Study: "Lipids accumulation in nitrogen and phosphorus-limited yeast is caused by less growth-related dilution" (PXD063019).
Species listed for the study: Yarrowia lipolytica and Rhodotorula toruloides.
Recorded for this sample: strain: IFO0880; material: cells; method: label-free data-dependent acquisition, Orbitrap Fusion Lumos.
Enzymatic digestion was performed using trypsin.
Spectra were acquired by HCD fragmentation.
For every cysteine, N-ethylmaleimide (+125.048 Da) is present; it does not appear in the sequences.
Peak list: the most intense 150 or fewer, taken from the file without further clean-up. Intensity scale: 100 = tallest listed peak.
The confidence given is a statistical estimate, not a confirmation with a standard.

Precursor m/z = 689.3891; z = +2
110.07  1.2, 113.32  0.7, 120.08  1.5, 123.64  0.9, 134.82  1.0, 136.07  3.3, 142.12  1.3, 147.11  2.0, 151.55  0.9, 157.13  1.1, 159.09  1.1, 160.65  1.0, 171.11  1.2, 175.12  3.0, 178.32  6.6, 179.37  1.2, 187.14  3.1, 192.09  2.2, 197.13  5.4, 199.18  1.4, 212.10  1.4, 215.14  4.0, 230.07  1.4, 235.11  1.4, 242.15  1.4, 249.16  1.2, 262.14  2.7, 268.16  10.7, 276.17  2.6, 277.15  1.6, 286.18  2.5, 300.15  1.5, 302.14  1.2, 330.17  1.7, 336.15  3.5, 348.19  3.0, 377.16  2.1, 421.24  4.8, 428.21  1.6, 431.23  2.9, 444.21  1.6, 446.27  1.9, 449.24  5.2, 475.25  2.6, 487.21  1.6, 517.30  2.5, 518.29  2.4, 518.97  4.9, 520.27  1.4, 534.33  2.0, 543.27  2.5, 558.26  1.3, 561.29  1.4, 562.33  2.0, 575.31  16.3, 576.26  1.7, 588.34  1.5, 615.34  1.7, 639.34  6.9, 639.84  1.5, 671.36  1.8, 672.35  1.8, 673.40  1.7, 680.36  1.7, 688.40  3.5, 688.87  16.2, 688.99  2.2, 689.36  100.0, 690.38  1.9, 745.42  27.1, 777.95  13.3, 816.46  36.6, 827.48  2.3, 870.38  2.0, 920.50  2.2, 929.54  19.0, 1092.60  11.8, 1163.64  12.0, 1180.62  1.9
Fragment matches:
| m/z | ion |
|---|---|
| 175.12 | y1 |
| 276.17 | y2 |
| 518.29 | y4 |
| 575.31 | y5 |
| 745.42 | y7 |
| 816.46 | y8 |
| 929.54 | y9 |
| 1092.60 | y10 |
| 1163.64 | y11 |
| 215.14 | b2 |
| 286.18 | b3 |
| 449.24 | b4 |
| 562.33 | b5 |
| 197.13 | b2-H2O |
| 268.16 | b3-H2O |
| 431.23 | b4-H2O |
| 187.14 | a2 |
| 421.24 | a4 |
| 534.33 | a5 |
| 171.11 | int(GI) |
| 235.11 | int(AY) |
| 242.15 | int(LAG) |
| 249.16 | int(YL-CO) |
| 277.15 | int(YL) |
| 300.15 | int(GIE) |
| 336.15 | int(TAY) |
| 348.19 | int(AYL) |
| 136.07 | immonium Y |
Candidate: LTAYLAGIGIETR (confidence 99%)
Modifications: none | Monoisotopic mass: 1376.7664 Da | Mass error: -2.0 ppm | Explained intensity: 46% | Bond coverage: 9 of 12 | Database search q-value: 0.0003 | Observed mass: 1376.764 Da | Stretches of unproven order: L1-T2, G7-I8, I10-E11